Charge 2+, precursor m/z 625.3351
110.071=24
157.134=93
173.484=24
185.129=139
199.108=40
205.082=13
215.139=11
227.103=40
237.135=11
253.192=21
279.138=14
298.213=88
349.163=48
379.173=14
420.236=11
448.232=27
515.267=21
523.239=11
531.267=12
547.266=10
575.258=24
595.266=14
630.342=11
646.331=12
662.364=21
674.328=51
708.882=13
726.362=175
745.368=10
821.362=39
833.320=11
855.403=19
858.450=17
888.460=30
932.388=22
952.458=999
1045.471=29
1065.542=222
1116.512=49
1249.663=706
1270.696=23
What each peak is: [(279.138, "y2 +M(+15.99)L"), (515.267, "y4 +HV"), (726.362, "y6 +PN"), (855.403, "y7 +E"), (952.458, "y8 +P"), (1065.542, "y9 +L"), (185.129, "b2 +AL"), (298.213, "b3 +L"), (215.139, "y2-64"), (662.364, "y6-64"), (888.460, "y8-64"), (157.134, "a2"), (1249.663, "prec"), (199.108, "int(PE-28)"), (227.103, "int(PE)"), (237.135, "int(HV)"), (349.163, "int(PNH)"), (448.232, "int(PNHV)"), (575.258, "int(PEPNH)"), (595.266, "int(PNHVM(+15.99))"), (674.328, "int(PEPNHV)"), (110.071, "immonium H")]
Match: ALLPEPNHVM(+15.99)L - secure, 99%
PTMs: oxidation on M10 | Calculated monoisotopic mass: 1248.6536 Da | Precursor mass error: +1.6 ppm | Intensity explained: 89% | Bonds covered: 6 of 10 | Precursor neutral mass: 1248.656 Da | Order not shown by the fragments: A1-L2, P6-N7, H8-V9, M10-L11

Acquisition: The biological source of the sample is Homo sapiens. Sample details: run type: fraction series; strain: SK-N-MC expressing HLA-A*02:01; material: cells; health: Ewing sarcoma; treatment: untreated; extract: HLA class I peptides (bb7.2 immunoprecipitation); fraction: 7. Proteolytic digestion was not part of the sample preparation. Note that the instrument was Orbitrap Fusion.